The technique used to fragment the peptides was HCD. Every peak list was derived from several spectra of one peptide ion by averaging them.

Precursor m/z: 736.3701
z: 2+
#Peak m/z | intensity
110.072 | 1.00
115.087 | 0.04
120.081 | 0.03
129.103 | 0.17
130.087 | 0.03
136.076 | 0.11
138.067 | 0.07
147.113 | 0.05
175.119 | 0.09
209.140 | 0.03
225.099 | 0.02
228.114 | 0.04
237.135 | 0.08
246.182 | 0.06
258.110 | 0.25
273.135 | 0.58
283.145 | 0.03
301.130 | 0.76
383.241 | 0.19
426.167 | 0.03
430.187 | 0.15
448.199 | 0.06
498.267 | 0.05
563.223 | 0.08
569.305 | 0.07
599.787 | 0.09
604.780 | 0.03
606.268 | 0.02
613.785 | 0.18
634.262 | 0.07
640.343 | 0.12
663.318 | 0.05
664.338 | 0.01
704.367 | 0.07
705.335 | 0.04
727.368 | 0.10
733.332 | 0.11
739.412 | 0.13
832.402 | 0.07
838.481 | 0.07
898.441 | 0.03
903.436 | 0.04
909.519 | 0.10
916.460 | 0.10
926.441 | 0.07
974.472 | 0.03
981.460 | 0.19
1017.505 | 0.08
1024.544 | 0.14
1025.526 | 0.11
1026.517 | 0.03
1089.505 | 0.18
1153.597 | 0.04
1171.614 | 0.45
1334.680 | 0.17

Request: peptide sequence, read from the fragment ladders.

A neutral mass of 1470.726 Da follows from the precursor at m/z 736.3701 with charge 2+.

y ions read from the C-terminal end; the starting point is water plus a proton (19.018):
y1 147.113: +128.095 = K
y2 246.182: +99.069 = V
y3 383.241: +137.059 = H
y4 498.267: +115.026 = D
y5 569.305: +71.038 = A
y6 640.343: +71.038 = A
y7 739.412: +99.069 = V
y8 838.481: +99.069 = V
y9 909.519: +71.038 = A
y10 1024.544: +115.025 = D
y11 1171.614: +147.070 = F
y12 1334.680: +163.066 = Y
MH+ minus the last y ion: 137.05 = H

Series: b; read from: N-terminus; start: a proton (1.007):
b2 301.130: +300.123 = perhaps H + Y, or N + W (order unknown)
b3 448.199: +147.069 = F
b4 563.223: +115.024 = D
b5 634.262: +71.039 = A
b6 733.332: +99.070 = V
b7 832.402: +99.070 = V
b8 903.436: +71.034 = A
b9 974.472: +71.036 = A
b10 1089.505: +115.033 = D
Last b ion to MH+ minus water: 364.22 = a stretch that the mass alone does not identify

Peptide: HYFDAVVAADHVK | calculated mass: 1470.726 Da.

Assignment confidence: 99%
Peak annotations:
imm H 110.072
b2 301.130
a2 273.135
y11 1171.614
internal AAD 258.110
y3 383.241
b11^2+ 613.785
b10 1089.505
y1-H2O 129.103
y12 1334.680
b3-H2O 430.187
y10 1024.544
y7 739.412
y6 640.343
b6 733.332
imm Y 136.076
p-H2O^2+ 727.368
y9 909.519
b4 563.223
internal HV 237.135
b5 634.262
y8 838.481
b7 832.402
y5 569.305
b3 448.199
y2 246.182
y4 498.267
y1 147.113
b12^2+ 663.318
y11-H2O 1153.597
b8 903.436
a6 705.335
imm F 120.081
b9 974.472
internal HV-CO 209.140
b11-H2O^2+ 604.780
internal YFD 426.167
y1-NH3 130.087
a5 606.268